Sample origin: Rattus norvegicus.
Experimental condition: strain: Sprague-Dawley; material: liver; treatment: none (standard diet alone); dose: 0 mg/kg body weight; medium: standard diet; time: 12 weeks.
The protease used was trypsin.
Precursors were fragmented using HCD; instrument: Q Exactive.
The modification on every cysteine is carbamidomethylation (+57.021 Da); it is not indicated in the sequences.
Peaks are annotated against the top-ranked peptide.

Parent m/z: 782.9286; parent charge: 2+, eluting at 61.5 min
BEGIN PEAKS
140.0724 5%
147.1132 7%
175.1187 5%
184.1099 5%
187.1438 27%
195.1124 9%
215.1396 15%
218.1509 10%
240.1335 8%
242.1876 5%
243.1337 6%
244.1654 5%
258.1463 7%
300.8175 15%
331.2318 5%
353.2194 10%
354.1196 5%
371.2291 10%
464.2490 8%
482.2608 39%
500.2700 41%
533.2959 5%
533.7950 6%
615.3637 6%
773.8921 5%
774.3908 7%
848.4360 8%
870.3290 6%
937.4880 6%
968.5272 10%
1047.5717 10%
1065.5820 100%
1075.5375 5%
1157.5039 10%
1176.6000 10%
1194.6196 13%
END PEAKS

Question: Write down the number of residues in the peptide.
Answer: The peptide is 14 residues long.

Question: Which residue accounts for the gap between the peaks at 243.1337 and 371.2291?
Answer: The residue mass of lysine (K) is 128.0950, which matches the gap of 128.0954.

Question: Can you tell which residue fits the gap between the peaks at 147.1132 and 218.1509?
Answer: The gap equals 71.0377 and corresponds to alanine (A), which has a residue mass of 71.0371.

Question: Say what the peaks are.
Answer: 147.11 [y1 +K] | 218.15 [y2 +A] | 331.23 [y3 +L] | 615.36 [y5 +HF] | 968.53 [y9] | 1065.58 [y10 +P] | 533.30 [y10 2+] | 1194.62 [y11 +E] | 243.13 [b2 +EL] | 371.23 [b3 +K] | 500.27 [b4 +E] | 1176.60 [y11-H2O] | 353.22 [b3-H2O] | 482.26 [b4-H2O] | 215.14 [a2] | 195.11 [PP internal] | 240.13 [KE-H2O internal] | 242.19 [LK internal] | 258.15 [KE internal] | 533.80 [y10 2+ 13C]

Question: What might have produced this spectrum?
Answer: ELKEPPQGAHFLAK [0.99]